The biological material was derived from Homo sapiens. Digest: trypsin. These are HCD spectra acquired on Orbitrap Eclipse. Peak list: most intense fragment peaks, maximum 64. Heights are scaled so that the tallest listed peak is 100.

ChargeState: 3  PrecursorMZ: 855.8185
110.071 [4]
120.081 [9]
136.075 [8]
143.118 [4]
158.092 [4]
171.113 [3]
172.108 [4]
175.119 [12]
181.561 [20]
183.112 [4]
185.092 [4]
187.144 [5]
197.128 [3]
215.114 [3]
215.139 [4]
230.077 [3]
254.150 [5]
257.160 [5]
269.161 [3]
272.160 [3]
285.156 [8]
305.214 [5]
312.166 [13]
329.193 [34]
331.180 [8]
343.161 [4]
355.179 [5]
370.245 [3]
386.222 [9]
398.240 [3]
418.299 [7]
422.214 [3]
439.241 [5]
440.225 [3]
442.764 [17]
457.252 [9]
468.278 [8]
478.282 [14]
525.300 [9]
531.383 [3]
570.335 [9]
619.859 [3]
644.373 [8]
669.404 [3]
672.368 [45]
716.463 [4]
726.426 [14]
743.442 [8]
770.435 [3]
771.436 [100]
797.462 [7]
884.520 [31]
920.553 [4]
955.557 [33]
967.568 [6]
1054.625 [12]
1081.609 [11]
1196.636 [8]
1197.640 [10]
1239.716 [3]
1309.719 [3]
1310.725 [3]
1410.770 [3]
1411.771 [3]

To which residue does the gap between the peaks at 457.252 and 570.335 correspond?
That is a gap of 113.083, so it matches leucine or isoleucine (L/I) (residue mass 113.084).

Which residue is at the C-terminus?
It is arginine (R).

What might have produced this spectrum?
{"[TMTpro]-YGFVIAVTTIDNIGAGVIQPGR": "very high, 99%"}

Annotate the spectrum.
175.119 [y1+]; 329.193 [y3+]; 457.252 [y4+]; 570.335 [y5+]; 669.404 [y6+]; 726.426 [y7+]; 797.462 [y8+]; 967.568 [y10+]; 1081.609 [y11+]; 1196.636 [y12+]; 1309.719 [y13+]; 1410.770 [y14+]; 468.278 [b1+]; 525.300 [b2+]; 672.368 [b3+]; 771.436 [b4+]; 884.520 [b5+]; 955.557 [b6+]; 1054.625 [b7+]; 158.092 [y1-NH3+]; 215.114 [y2-NH3+]; 312.166 [y3-NH3+]; 439.241 [y4-H2O+]; 440.225 [y4-NH3+]; 644.373 [a3+]; 743.442 [a4+]; 143.118 [internal-AV-CO]; 171.113 [internal-AV]; 187.144 [internal-TI-CO]; 197.128 [internal-TI-H2O]; 215.139 [internal-TI]; 230.077 [internal-DN]; 254.150 [internal-AVT-H2O]; 272.160 [internal-AVT]; 285.156 [internal-NIG]; 343.161 [internal-IDN]; 398.240 [internal-GVIQ]; 120.081 [immonium F]; 136.075 [immonium Y]; 305.214 [intact tag]; 1197.640 [y12+ iso1]; 1310.725 [y13+ iso1]; 1411.771 [y14+ iso1]

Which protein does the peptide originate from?
DNA-directed RNA polymerase II subunit RPB7 (POLR2G, P62487), residues 42 to 63.

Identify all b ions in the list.
b1, b2, b3, b4, b5, b6 and b7.

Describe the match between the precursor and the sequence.
Theoretical m/z 855.8168; mass error +1.9 ppm.

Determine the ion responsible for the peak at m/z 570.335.
m/z 570.335 = y5+; the last 5 residues (IQPGR), charge 1+.